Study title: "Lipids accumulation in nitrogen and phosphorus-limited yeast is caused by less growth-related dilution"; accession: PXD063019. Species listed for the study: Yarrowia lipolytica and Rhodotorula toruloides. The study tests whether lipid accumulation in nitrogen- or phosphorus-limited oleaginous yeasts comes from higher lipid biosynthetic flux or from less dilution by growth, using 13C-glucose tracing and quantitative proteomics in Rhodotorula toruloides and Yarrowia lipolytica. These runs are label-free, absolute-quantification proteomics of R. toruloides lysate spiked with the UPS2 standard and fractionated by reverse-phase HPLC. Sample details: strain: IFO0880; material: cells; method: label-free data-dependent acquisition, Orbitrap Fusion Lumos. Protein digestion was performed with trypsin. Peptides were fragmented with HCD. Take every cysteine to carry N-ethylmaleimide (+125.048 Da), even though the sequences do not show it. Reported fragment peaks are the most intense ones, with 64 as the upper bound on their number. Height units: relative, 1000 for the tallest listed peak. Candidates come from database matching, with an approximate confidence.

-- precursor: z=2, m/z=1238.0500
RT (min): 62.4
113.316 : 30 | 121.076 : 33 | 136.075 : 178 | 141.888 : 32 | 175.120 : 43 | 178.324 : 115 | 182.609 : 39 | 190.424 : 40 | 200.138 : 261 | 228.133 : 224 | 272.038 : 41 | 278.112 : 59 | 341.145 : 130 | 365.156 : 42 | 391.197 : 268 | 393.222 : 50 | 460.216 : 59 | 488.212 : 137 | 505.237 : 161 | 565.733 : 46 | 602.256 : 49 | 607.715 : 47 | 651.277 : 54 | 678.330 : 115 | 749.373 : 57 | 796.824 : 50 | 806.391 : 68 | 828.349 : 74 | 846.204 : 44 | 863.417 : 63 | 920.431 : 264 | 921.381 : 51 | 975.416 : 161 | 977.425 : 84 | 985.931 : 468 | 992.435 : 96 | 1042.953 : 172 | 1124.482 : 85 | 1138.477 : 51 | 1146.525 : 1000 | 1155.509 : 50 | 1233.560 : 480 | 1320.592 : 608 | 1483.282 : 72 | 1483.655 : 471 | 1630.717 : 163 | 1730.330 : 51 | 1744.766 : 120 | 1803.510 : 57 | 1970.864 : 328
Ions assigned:
175.120 y1
393.222 y3
678.330 y6
749.373 y7
806.391 y8
863.417 y9
920.431 y10
1146.525 y12
1233.560 y13
1320.592 y14
1483.655 y15
1630.717 y16
1744.766 y17
1970.864 y19
985.931 y19^2
1042.953 y20^2
1124.482 y21^2
228.133 b2
391.197 b3
505.237 b4
992.435 b8
1155.509 b9
977.425 y19-NH3^2
488.212 b4-NH3
828.349 b7-NH3
975.416 b8-NH3
1138.477 b9-NH3
200.138 a2
278.112 YN internal
341.145 NPE internal
651.277 PENFY internal
136.075 Imm-Y
Plausible peptides:
1. NLYNPENFYSSPEGGGAGNNFAR 99%
Chemical formula: C108H151N31O37 | Calculated monoisotopic mass: 2474.0887 Da | Mass error: -1.3 ppm | Explained intensity: 88% | Cleavages seen: 16 of 22 | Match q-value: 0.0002 | Order not fixed by the main ion series: N1-L2, P5-E6, P12-E13, G18-N20, F21-A22